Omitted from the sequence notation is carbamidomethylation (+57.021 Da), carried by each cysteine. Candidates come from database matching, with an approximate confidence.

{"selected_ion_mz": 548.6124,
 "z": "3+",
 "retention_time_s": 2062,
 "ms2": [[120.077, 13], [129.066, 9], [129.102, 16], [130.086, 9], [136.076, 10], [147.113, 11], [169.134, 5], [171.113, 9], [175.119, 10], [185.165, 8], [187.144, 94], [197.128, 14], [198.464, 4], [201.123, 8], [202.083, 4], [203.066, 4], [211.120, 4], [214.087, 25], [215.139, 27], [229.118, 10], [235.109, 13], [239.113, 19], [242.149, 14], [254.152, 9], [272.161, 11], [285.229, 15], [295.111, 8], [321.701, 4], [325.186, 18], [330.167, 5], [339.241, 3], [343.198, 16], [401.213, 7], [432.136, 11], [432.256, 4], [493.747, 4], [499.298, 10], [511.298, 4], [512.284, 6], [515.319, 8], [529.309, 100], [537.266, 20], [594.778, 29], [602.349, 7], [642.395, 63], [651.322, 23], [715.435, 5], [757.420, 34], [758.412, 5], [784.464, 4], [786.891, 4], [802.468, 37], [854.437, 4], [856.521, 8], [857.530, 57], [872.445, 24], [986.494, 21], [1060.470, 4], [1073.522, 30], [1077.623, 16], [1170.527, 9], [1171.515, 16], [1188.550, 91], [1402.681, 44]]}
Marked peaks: {"147.11": "y1+ +K", "432.26": "y3+ +RE", "529.31": "y4+ +P", "642.40": "y5+ +L", "321.70": "y5++", "757.42": "y6+ +D", "872.45": "y7+ +D", "986.49": "y8+ +N", "493.75": "y8++", "1073.52": "y9+ +S", "537.27": "y9++", "1188.55": "y10+ +D", "594.78": "y10++", "651.32": "y11++ +I", "1402.68": "y12+ +T", "786.89": "y14++ +GL", "129.07": "b2+ +AG", "242.15": "b3+ +L", "343.20": "b4+ +T", "129.10": "y1-H2O+", "130.09": "y1-NH3+", "511.30": "y4-H2O+", "512.28": "y4-NH3+", "854.44": "y7-H2O+", "1170.53": "y10-H2O+", "1171.52": "y10-NH3+", "325.19": "b4-H2O+", "171.11": "int(GL)", "187.14": "int(LT-CO)", "197.13": "int(LT-H2O)", "201.12": "int(ID-CO)", "202.08": "int(SN)", "203.07": "int(DS)", "215.14": "int(LT)", "229.12": "int(ID)", "254.15": "int(GLT-H2O)", "272.16": "int(GLT)", "330.17": "int(TID)", "432.14": "int(DSND)"}
Top hit: AGLTIDSNDDLPREK
Confidence: 99%
Theoretical neutral mass: 1642.8162 Da | Error: -0.5 ppm | Protein: Uncharacterized protein (SMACR_08662, A0A8S8ZLD6) | Location: 217-231 | Organism: Sordaria macrospora | Neutral mass: 1642.815 Da

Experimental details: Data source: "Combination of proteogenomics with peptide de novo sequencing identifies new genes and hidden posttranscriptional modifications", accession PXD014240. Taxonomy: Sordaria macrospora. Sample details: strain: R19027 (wild type); genotype: wild type; genome: PRJNA391581; material: mycelium; time: 7 days; medium: BMM liquid medium; method: trypsin digestion, pH 8. Digest: trypsin.